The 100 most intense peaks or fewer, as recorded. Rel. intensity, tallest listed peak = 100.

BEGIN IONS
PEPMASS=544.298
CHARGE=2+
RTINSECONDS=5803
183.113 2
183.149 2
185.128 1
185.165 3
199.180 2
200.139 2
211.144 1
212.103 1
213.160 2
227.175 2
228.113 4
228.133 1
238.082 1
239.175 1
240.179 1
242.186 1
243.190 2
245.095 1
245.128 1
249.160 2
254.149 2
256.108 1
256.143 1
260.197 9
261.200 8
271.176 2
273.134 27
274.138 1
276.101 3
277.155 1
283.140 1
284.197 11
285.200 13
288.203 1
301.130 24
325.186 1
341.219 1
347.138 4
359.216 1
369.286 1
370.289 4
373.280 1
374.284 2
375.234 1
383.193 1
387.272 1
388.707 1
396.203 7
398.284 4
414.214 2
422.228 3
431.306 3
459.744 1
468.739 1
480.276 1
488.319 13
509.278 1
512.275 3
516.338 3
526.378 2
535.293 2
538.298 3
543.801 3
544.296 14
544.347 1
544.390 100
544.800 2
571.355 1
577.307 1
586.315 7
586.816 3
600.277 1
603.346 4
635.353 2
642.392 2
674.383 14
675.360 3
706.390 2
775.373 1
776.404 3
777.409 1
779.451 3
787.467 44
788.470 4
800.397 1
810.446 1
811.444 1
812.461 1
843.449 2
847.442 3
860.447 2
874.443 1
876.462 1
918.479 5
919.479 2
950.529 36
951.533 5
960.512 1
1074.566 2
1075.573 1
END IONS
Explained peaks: 185.128 internal LA | 185.165 internal VL-CO | 213.160 internal VL | 249.160 internal YL-CO | 271.176 y2-NH3 | 273.134 a2 | 274.138 a2 isotope | 277.155 internal YL | 288.203 y2 | 301.130 b2 | 387.272 y3 | 396.203 b3-H2O | 414.214 b3 | 488.319 y4 | 535.293 parent-H2O^2+ | 544.296 parent^2+ | 544.800 parent^2+ isotope | 586.315 y5-NH3 | 600.277 b5 | 603.346 y5 | 674.383 y6 | 787.467 y7 | 788.470 y7 isotope | 800.397 b7 | 950.529 y8 | 951.533 y8 isotope
Sequence: HYLADTVLR
Reliability: confident, 99%
Chemical formula: C49H78N14O14 | Theoretical neutral mass: 1086.5822 Da | Share of listed intensity explained: 46% | Backbone bonds with an ion: 7 of 8 | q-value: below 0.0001

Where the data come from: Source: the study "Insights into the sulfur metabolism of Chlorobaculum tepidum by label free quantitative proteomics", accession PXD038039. The sample was obtained from Chlorobaculum tepidum TLS. Proteolysis was carried out with trypsin. Fragmented using HCD.